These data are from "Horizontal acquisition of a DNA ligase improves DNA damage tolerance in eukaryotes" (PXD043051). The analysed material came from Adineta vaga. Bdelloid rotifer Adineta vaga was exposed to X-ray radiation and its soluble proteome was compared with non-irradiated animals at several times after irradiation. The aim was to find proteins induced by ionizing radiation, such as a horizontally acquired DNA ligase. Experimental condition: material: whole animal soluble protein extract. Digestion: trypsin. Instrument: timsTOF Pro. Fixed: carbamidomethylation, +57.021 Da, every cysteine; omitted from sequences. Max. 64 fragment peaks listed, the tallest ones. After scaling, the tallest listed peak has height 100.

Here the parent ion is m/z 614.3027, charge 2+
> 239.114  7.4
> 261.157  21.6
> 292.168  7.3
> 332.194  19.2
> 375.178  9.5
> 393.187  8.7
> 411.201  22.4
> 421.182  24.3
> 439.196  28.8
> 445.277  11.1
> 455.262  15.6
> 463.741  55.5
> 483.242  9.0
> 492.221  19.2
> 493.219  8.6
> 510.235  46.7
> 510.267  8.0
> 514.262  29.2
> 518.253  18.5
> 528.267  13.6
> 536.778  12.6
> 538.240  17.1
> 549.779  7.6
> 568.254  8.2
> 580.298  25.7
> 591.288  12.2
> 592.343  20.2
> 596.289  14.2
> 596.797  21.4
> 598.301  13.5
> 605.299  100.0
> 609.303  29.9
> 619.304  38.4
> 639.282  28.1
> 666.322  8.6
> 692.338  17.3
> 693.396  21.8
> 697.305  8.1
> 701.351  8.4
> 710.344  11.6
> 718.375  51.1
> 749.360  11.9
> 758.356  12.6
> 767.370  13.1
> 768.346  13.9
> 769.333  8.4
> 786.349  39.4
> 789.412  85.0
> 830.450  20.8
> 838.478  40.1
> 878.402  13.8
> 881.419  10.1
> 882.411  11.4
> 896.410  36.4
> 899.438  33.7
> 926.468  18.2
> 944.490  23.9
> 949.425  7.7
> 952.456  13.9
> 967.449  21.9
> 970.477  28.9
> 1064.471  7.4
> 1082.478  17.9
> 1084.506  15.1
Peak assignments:
239.114  int. TH
261.157  y2
332.194  y3
375.178  b8-H2O 2+
411.201  a4
421.182  b4-H2O
439.196  b4
463.741  y9 2+
492.221  b5-H2O
510.235  b5
514.262  y10 2+
518.253  y5
549.779  y11 2+
591.288  b6-H2O
605.299  precursor-H2O 2+
609.303  b6
619.304  y6
692.338  b7-H2O
701.351  y7-NH3
710.344  b7
718.375  y7
749.360  b8-H2O
767.370  b8
789.412  y8
878.402  b9-H2O
896.410  b9
926.468  y9
949.425  b10-H2O
967.449  b10
1064.471  b11-NH3
Candidates, best first:
1. EATHAVTGEANK (high)
Matched intensity: 58%
Bond coverage: 10 of 11
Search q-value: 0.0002